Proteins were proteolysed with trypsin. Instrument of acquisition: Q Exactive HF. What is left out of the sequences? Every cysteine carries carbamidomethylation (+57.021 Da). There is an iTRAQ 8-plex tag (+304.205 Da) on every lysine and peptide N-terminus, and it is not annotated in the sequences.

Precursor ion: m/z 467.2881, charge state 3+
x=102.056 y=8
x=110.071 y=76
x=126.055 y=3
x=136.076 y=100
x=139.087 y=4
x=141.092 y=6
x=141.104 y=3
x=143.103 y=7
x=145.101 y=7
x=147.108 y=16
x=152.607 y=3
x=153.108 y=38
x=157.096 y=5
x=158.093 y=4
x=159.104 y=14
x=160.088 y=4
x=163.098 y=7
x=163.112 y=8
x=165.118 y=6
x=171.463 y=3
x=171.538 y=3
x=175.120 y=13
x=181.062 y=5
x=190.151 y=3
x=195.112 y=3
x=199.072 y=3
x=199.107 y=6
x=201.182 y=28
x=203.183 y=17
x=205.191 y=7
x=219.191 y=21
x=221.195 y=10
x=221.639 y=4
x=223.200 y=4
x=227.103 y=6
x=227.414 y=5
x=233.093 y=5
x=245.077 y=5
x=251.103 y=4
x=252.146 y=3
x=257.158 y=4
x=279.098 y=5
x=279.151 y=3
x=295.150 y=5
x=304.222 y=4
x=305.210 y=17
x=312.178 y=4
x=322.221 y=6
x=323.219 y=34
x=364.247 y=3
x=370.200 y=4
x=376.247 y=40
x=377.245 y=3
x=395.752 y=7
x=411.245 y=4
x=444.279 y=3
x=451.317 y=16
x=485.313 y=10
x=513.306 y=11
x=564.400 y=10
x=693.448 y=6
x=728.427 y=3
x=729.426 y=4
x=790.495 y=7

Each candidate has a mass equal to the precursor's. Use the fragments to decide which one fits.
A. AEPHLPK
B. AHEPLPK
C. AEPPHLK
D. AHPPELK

D: AHPPELK. Ion types: b and y; matched: 3 for A, 6 for B, 3 for C and 9 for D.

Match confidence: very strong, 99%
Ions assigned: {"y1": 451.32, "y2": 564.40, "y3": 693.45, "y4": 790.50, "y4(2+)": 395.75, "y5(2+)": 444.28, "b1": 376.25, "b2": 513.31, "b2(2+)": 257.16, "a2": 485.31, "imm(E)": 102.06, "imm(H)": 110.07, "intact tag": 305.21}